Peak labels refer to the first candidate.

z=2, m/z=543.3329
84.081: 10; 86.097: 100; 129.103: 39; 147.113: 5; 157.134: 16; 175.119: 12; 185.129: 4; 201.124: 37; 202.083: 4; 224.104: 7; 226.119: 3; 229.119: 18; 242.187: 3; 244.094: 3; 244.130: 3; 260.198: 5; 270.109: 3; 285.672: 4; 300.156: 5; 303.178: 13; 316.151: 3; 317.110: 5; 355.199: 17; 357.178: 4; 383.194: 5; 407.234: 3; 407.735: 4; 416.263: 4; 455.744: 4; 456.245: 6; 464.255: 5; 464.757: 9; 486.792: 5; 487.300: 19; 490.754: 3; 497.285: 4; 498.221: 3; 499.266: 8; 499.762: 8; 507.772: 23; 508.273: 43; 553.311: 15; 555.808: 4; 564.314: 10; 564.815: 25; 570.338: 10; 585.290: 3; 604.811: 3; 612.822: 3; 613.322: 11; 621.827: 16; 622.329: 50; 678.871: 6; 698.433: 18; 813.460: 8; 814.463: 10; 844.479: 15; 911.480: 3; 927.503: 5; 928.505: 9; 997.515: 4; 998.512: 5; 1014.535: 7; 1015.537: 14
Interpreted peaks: none made
First choice: unknown
Precursor neutral mass: 1084.651 Da

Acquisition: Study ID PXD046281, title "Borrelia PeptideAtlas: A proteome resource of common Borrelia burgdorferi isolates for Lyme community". The analysed material came from Borreliella burgdorferi. Conditions of this sample: run type: fraction series; strain: B31-5A4; extract: total proteome, high pH reversed-phase fractionation; fraction: fraction 13.